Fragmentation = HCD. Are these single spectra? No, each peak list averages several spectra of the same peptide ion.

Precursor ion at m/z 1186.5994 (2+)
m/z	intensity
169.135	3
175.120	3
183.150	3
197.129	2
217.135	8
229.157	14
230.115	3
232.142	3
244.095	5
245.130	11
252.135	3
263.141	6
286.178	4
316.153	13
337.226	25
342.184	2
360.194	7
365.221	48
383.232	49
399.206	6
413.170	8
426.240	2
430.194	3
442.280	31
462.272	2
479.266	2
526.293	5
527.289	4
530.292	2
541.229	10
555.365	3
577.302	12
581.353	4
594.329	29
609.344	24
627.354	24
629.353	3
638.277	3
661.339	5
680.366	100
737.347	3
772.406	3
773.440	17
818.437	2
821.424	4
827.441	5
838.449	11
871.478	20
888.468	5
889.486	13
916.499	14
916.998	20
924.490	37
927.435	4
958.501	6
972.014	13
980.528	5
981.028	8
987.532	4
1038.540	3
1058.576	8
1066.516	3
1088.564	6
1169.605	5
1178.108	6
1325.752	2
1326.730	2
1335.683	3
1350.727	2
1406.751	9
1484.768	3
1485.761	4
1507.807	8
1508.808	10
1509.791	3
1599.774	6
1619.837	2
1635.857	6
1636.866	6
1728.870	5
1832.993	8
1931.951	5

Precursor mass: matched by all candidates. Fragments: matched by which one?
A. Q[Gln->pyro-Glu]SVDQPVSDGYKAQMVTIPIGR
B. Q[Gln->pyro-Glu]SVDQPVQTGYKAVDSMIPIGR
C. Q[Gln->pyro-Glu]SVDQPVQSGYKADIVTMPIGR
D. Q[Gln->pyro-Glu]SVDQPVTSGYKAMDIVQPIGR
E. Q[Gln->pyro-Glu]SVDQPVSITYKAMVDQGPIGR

B

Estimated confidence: 0.99
Marked peaks:
  175.120 y1
  232.142 y2
  442.280 y4
  555.365 y5
  773.440 y7
  888.468 y8
  987.532 y9
  1058.576 y10
  1406.751 y13
  1507.807 y14
  1635.857 y15
  818.437 y15^2+
  916.499 y17^2+
  980.528 y18^2+
  413.170 b4
  541.229 b5
  638.277 b6
  737.347 b7
  1599.774 b15
  972.014 y18-NH3^2+
  342.184 int MIP
  426.240 int PVQT
  430.194 int SVDQ
  462.272 int YKAV
  916.998 y17^2+ 13C
  981.028 y18^2+ 13C
  1508.808 y14 13C
  1509.791 y14 13C2
  1636.866 y15 13C